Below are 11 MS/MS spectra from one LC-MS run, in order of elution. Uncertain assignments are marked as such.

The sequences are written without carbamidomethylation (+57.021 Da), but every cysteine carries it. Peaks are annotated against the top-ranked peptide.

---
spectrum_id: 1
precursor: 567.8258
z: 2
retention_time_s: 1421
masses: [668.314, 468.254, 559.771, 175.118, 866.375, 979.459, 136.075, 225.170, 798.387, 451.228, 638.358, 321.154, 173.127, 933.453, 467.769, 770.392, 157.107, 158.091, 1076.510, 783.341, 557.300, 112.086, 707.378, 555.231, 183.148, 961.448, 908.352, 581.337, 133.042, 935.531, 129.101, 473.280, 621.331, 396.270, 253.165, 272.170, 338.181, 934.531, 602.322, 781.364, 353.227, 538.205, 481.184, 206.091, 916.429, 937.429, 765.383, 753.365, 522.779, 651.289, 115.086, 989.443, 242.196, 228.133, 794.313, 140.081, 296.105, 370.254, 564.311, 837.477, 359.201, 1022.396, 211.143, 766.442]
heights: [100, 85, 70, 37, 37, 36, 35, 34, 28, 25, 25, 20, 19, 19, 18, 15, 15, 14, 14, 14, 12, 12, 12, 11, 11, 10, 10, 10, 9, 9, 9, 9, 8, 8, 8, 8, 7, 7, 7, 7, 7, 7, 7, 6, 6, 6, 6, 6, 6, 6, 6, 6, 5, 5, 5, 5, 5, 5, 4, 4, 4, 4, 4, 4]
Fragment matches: y_6 766.442, y_7 +A 837.477, y_8 +P 934.531, y_8++ 467.769, y_1-H2O 129.101, a_2 173.127, imm. Y 136.075
Peptide candidates:
1. SIPANLKYTK, probability 90%
Calculated mass: 1133.6445 Da | Precursor error: -6.5 ppm | Matched intensity: 10% | Protein: Glycine cleavage system H protein (gcvH, Q5I6C6) | Location: 2-11

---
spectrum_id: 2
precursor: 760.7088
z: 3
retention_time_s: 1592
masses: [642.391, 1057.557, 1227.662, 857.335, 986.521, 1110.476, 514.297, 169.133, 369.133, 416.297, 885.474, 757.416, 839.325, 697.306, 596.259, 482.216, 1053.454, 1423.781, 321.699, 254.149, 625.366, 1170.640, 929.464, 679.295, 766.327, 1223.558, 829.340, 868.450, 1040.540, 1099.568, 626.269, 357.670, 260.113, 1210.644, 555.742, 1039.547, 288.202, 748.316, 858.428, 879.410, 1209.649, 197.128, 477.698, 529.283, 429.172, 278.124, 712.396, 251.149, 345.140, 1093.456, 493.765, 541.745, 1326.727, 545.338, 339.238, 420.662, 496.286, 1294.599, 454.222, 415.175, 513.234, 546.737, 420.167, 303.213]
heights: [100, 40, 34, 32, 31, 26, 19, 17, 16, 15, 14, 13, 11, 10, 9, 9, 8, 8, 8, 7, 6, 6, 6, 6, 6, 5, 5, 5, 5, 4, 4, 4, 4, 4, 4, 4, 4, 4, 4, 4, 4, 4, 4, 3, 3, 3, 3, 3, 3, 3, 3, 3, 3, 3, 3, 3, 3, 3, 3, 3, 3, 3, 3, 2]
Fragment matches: y_2 +RK 303.213, y_3 +L 416.297, y_4 +E 545.338, y_5 +P 642.391, y_5++ 321.699, y_6 +D 757.416, y_7 +Q 885.474, y_8 +T 986.521, y_8++ 493.765, y_9 +A 1057.557, y_9++ 529.283, y_10 +I 1170.640, y_11 +G 1227.662, y_12 +V 1326.727, y_13 +P 1423.781, y_13++ 712.396, b_3 +ACH 369.133, b_4 +L 482.216, b_5 +N 596.259, b_6 +T 697.306, b_7 +C 857.335, b_7++ 429.172, b_8++ +P 477.698, b_9 +V 1053.454, b_10 +G 1110.476, b_10++ 555.742, b_11 +I 1223.558, b_12 +A 1294.599, y_5-NH3 625.366, y_7-NH3 868.450, y_9-H2O 1039.547, y_9-NH3 1040.540, y_11-H2O 1209.649, y_11-NH3 1210.644, b_6-H2O 679.295, b_7-H2O 839.325, b_7-H2O++ 420.167, b_7-NH3++ 420.662, b_10-NH3 1093.456, b_10-H2O++ 546.737, a_4 454.222, a_7 829.340, internal PV-CO 169.133, internal PV 197.128, internal HL 251.149, internal PVG 254.149, internal TQD 345.140, internal PELR 496.286
Peptide candidates:
1. ACHLNTCPVGIATQDPELRK, probability 99%
Calculated mass: 2279.1151 Da | Precursor error: -4.6 ppm | Matched intensity: 87% | Protein: Glutamate synthase [NADPH] large chain (Fjoh_2161, A5FHX7) | Location: 1143-1162

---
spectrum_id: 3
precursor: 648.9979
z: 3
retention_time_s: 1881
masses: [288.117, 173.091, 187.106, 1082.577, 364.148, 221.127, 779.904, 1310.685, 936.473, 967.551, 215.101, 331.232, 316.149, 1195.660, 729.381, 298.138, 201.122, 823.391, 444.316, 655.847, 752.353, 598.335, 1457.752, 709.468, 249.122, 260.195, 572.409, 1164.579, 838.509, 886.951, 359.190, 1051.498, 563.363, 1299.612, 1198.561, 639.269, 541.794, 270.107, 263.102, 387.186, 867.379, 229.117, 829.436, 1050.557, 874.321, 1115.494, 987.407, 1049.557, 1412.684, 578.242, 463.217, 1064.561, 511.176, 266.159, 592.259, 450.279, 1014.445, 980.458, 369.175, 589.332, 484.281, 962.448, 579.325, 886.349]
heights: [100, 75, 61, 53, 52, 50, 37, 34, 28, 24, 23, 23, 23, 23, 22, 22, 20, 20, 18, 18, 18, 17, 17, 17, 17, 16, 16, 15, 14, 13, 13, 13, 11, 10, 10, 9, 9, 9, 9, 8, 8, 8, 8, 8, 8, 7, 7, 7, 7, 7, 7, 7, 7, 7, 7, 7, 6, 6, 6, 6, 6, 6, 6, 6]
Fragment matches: y_2 +IK 260.195, y_3 +A 331.232, y_4 +L 444.316, y_5 +K 572.409, y_6 +H 709.468, y_7 +E 838.509, y_8 +E 967.551, y_8++ 484.281, y_9 +D 1082.577, y_9++ 541.794, y_10 +I 1195.660, y_10++ 598.335, y_11 +D 1310.685, y_11++ 655.847, y_12 +F 1457.752, y_12++ 729.381, y_13++ +T 779.904, y_14++ +V 829.436, y_15++ +D 886.951, b_2 +TA 173.091, b_3 +D 288.117, b_4 +V 387.186, y_9-H2O 1064.561, y_10-H2O++ 589.332, b_3-H2O 270.107, b_4-H2O 369.175, a_4 359.190, internal DV-CO 187.106, internal VT 201.122, internal DV 215.101, internal TF-CO 221.127, internal DI 229.117, internal TF 249.122, internal FD 263.102, internal HK 266.159, internal DVT-H2O 298.138, internal DVT 316.149, internal TFD 364.148, internal HKLA 450.279, internal DVTF 463.217, internal DEEH 511.176
Peptide candidates:
1. TADVTFDIDEEHKLAIK, probability 99%
Calculated mass: 1943.9840 Da | Precursor error: -6.2 ppm | Matched intensity: 80% | Protein: Type III restriction enzyme, res subunit (Fjoh_2849, A5FG06) | Location: 408-424

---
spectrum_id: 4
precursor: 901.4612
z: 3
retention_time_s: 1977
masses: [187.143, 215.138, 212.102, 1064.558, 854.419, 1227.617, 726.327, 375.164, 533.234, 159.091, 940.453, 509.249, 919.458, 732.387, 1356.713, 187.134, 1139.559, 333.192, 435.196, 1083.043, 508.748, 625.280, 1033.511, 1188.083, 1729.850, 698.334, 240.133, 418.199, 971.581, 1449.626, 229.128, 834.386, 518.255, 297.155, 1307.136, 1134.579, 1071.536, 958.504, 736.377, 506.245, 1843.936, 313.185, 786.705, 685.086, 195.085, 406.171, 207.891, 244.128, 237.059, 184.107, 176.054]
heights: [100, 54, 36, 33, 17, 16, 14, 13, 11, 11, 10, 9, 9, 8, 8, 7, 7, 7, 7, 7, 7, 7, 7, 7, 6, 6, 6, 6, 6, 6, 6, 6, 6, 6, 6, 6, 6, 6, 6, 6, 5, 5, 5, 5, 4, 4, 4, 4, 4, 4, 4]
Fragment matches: y_5 625.280, y_6 +T 726.327, y_7 +K 854.419, y_9 +PI 1064.558, y_10 +Y 1227.617, y_15 1729.850, y_20++ 1139.559, y_21++ +P 1188.083, b_2 +TI 215.138, a_2 187.143, internal PN-CO 184.107, internal PN 212.102, internal DK 244.128, internal PNY 375.164, internal PNYSA 533.234, internal PIKTYE 732.387
Peptide candidates:
1. TILPNYSAIATSDKYPIKTYEGEK, probability 90%
Calculated mass: 2701.3851 Da | Precursor error: -8.6 ppm | Matched intensity: 60% | Protein: SAM-dependent chlorinase/fluorinase (Fjoh_2724, A5FGD0) | Location: 211-234

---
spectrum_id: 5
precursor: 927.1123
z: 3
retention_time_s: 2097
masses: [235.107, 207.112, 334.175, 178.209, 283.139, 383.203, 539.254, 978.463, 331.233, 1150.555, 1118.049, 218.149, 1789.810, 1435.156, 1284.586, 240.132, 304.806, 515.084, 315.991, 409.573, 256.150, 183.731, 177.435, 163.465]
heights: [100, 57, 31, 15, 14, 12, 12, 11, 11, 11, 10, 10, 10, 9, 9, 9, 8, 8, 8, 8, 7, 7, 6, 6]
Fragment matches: y_2 +AK 218.149, y_3 +L 331.233, b_2 +AY 235.107, b_3 +V 334.175, a_2 207.112, internal PGQ 283.139, internal PGQGAQ 539.254
Peptide candidates:
1. AYVFPGQGAQFTGM(ox)GKDLYENSALAK, probability 60%

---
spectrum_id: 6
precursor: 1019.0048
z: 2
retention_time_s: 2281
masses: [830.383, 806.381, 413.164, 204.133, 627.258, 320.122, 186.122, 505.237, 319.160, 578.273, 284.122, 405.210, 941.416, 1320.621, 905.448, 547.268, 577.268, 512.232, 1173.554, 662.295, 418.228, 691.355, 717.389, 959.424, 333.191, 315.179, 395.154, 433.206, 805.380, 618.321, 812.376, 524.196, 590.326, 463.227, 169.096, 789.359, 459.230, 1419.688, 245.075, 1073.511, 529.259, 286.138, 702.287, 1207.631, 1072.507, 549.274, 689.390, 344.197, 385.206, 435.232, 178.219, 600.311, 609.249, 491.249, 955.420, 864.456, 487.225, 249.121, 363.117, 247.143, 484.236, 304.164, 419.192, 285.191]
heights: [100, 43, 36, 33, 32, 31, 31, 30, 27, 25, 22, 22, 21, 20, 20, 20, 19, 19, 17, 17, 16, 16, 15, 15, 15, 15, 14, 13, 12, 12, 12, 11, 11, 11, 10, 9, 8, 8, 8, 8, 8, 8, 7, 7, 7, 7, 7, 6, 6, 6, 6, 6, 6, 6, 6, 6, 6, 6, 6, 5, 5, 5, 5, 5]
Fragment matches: y_2 +GK 204.133, y_3 +D 319.160, y_4 +V 418.228, y_5 +E 547.268, y_6 +D 662.295, y_8 +PA 830.383, y_9 +E 959.424, y_10 +I 1072.507, y_11 +T 1173.554, y_12 +F 1320.621, y_13 +V 1419.688, b_2 +GK 186.122, b_3 +F 333.191, b_5 +GD 505.237, b_6 +I 618.321, b_7 +V 717.389, b_8 +F 864.456, b_11 +TIE 1207.631, y_5-H2O 529.259, y_8-H2O 812.376, y_9-H2O 941.416, y_11-H2O++ 578.273, b_2-NH3 169.096, b_3-H2O 315.179, b_5-H2O 487.225, b_6-H2O 600.311, a_6 590.326, a_7 689.390, internal DE 245.075, internal VF 247.143, internal FT 249.121, internal PAD 284.122, internal GDI 286.138, internal FGD 320.122, internal GDIV 385.206, internal EPAD 413.164, internal FGDI 433.206, internal FTIE 491.249, internal PADEV 512.232, internal PADEVD 627.258, y_10 isotope 1073.511
Peptide candidates:
1. GKFGDIVFTIEPADEVDGK, probability 99%
Calculated mass: 2036.0102 Da | Precursor error: -7.5 ppm | Matched intensity: 74% | Protein: Elongation factor G (fusA, A5FMY3) | Location: 523-541

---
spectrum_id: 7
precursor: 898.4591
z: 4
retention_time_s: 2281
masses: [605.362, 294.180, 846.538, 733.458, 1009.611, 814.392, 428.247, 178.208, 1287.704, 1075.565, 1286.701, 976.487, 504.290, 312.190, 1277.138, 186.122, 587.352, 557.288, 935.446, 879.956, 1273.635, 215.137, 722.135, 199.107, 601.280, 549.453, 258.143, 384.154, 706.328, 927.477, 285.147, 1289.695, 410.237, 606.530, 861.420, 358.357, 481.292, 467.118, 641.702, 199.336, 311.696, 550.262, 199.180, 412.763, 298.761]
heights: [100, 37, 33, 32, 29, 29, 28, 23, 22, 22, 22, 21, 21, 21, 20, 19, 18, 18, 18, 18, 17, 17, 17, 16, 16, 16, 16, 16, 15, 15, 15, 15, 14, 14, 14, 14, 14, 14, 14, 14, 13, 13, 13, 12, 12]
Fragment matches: y_2 +FK 294.180, y_5 +PTL 605.362, y_6 +K 733.458, y_7 +I 846.538, y_8 +Y 1009.611, y_11 +GGY 1286.701, b_4 428.247, b_5 +E 557.288, b_8 +GAE 814.392, b_9 +L 927.477, b_26+++ 861.420, y_5-H2O 587.352, b_4-H2O 410.237, internal GK 186.122, internal PT 199.107, internal LT 215.137, internal KE 258.143, internal PTL 312.190, internal GYY 384.154, y_11 isotope 1287.704
Peptide candidates:
1. LGKEEGAELLTGGDVNHLGGDLEGGYYIKPTLFK, probability 90%
Calculated mass: 3589.8304 Da | Precursor error: -6.4 ppm | Matched intensity: 56% | Protein: Aldehyde dehydrogenase (Fjoh_2967, A5FFM7) | Location: 353-386

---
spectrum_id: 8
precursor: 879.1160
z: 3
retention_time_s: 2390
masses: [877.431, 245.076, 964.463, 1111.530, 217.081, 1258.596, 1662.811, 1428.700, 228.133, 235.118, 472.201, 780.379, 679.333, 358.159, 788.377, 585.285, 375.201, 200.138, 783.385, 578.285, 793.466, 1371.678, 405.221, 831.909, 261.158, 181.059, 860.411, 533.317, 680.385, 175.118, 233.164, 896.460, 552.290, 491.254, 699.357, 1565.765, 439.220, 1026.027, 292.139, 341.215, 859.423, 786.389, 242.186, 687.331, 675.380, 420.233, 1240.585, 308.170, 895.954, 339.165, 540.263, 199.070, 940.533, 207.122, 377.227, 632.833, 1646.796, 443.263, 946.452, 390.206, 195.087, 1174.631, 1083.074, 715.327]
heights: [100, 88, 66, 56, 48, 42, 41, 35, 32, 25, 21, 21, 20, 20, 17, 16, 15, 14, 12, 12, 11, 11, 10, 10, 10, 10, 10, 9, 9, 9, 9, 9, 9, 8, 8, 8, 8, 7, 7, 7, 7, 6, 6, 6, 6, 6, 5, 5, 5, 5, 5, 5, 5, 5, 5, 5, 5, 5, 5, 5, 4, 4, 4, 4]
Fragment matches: y_1 +R 175.118, y_3 +TN 390.206, y_4 +T 491.254, y_5 +S 578.285, y_6 +T 679.333, y_7 +T 780.379, y_8 +P 877.431, y_8++ 439.220, y_9 +S 964.463, y_10 +F 1111.530, y_11 +F 1258.596, y_12 +L 1371.678, y_13 +G 1428.700, y_14 +H 1565.765, y_14++ 783.385, y_15 +P 1662.811, y_15++ 831.909, y_16++ +K 895.954, y_18++ +FL 1026.027, b_2 +DE 245.076, b_3 +L 358.159, b_4 +N 472.201, b_5 +L 585.285, b_11++ 632.833, y_8-H2O 859.423, y_8-NH3 860.411, y_9-H2O 946.452, y_11-H2O 1240.585, b_6-NH3 715.327, a_2 217.081, internal HG 195.087, internal LN-CO 200.138, internal PH-CO 207.122, internal LN 228.133, internal LF-CO 233.164, internal PH 235.118, internal LK 242.186, internal LF 261.158, internal PHG 292.139, internal HGL 308.170, internal LNL 341.215, internal NLF 375.201, internal PHGL 405.221, internal KPHG 420.233, internal PHGLF 552.290, internal PHGLFF 699.357, y_16++ isotope 896.460
Peptide candidates:
1. DELNLFLKPHGLFFSPTTSTTNR, probability 99%
Calculated mass: 2634.3442 Da | Precursor error: -6.8 ppm | Matched intensity: 88% | Protein: D-lactate dehydrogenase (Cytochrome) (Fjoh_4811, A5FAF2) | Location: 113-135

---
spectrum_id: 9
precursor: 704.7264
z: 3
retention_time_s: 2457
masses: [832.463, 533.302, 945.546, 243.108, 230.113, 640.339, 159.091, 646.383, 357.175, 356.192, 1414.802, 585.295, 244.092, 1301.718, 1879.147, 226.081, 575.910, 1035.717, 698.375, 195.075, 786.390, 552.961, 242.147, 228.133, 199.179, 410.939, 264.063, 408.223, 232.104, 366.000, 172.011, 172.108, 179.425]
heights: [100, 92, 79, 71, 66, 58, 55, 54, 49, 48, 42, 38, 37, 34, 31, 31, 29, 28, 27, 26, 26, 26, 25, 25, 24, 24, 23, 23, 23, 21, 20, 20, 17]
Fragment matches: y_5 533.302, y_6 +L 646.383, y_7 +W 832.463, y_8 +L 945.546, y_11 +NEL 1301.718, y_12 +L 1414.802, b_2 +TQ 230.113, b_5 +NQL 585.295, b_6 +I 698.375, y_7-NH3++ 408.223, internal NE-H2O 226.081, internal LN 228.133, internal QL 242.147, internal QN 243.108, internal NE 244.092, internal NQL 356.192, internal LNE 357.175, imm. W 159.091
Peptide candidates:
1. TQNQLILNELLWLGNSKK, probability 90%
Calculated mass: 2111.1739 Da | Precursor error: -7.8 ppm | Matched intensity: 69% | Protein: ThuA-like domain-containing protein (Fjoh_2624, A5FGM0) | Location: 249-266

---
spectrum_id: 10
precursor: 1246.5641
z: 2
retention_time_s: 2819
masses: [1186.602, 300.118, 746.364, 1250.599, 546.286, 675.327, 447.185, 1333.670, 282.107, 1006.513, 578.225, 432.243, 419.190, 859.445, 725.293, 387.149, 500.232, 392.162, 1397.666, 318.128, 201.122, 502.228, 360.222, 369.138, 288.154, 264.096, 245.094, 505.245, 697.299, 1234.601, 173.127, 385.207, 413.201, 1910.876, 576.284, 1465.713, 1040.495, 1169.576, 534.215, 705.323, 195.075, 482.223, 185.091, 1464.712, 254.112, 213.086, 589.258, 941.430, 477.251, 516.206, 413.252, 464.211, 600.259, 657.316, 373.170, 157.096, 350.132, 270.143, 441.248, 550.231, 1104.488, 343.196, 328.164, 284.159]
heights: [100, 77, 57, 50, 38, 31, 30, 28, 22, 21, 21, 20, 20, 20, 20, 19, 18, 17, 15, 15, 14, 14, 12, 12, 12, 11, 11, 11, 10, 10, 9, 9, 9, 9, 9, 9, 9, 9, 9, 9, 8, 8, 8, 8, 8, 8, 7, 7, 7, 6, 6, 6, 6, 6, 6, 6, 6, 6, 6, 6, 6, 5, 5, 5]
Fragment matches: y_3 +NVK 360.222, y_5 +GE 546.286, y_6 +E 675.327, y_7 +A 746.364, y_8 +I 859.445, y_9 +F 1006.513, y_11 +PM(ox) 1250.599, y_12 +F 1397.666, b_3 +ETS 318.128, y_3-NH3 343.196, y_6-H2O 657.316, y_11-CH4SO 1186.602, y_12-CH4SO 1333.670, y_13-CH4SO 1464.712, y_17-CH4SO 1910.876, b_2-H2O 213.086, b_3-H2O 300.118, b_4-H2O 413.201, b_5-H2O 500.232, internal SLS-H2O 270.143, internal SLS 288.154, internal SDF 350.132, internal SLSP 385.207, internal SPSD 387.149, internal FPM(ox) 392.162, internal PSDF 447.185, internal PM(ox)FI 505.245, internal PM(ox)FIA 576.284, internal PSDFM 578.225, internal PM(ox)FIAE 705.323, internal PSDFMF 725.293, y_13-CH4SO isotope 1465.713
Peptide candidates:
1. ETSLSPSDFMFPM(ox)FIAEGENVK, probability 90%
Calculated mass: 2491.1287 Da | Precursor error: -6.0 ppm | Matched intensity: 70% | Protein: Delta-aminolevulinic acid dehydratase (Fjoh_0957, A5FLC6) | Location: 22-43

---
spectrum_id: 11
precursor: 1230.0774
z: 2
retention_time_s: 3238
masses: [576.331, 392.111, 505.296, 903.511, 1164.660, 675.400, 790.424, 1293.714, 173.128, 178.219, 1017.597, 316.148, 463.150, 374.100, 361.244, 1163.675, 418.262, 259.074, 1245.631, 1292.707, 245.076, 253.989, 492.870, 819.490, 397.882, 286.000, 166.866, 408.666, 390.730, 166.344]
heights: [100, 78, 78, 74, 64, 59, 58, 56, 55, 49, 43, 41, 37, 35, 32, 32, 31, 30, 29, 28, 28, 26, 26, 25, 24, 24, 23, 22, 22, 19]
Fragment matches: y_3 +TIK 361.244, y_4 +G 418.262, y_5 +S 505.296, y_6 +A 576.331, y_7 +V 675.400, y_8 +D 790.424, y_9 +I 903.511, y_11 +FI 1163.675, y_12 +E 1292.707, b_3 +SID 316.148, a_2 173.128, internal DE 245.076, internal DEM(ox)-H2O 374.100, internal DEM(ox) 392.111, internal DEM(ox)A 463.150
Peptide candidates:
1. SIDEM(ox)ADEM(ox)LEFIIDVASGTIK, probability 90%
Calculated mass: 2458.1495 Da | Precursor error: -3.8 ppm | Matched intensity: 61% | Protein: Altronate dehydratase (Fjoh_4258, A5FBZ9) | Location: 499-520

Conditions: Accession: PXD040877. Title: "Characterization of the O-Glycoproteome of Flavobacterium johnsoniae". The sample was sourced from Flavobacterium johnsoniae UW101. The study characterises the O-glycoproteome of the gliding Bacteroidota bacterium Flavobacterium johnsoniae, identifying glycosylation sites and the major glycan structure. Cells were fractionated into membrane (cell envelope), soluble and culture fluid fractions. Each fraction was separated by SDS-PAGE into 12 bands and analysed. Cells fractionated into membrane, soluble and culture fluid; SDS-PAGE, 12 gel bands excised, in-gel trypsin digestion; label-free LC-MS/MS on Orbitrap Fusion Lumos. Recorded for this sample: strain: UW101; material: soluble fraction; extract: SDS-PAGE gel bands, trypsin digest. The proteins underwent trypsin digestion. For these measurements the instrument was Orbitrap Fusion Lumos.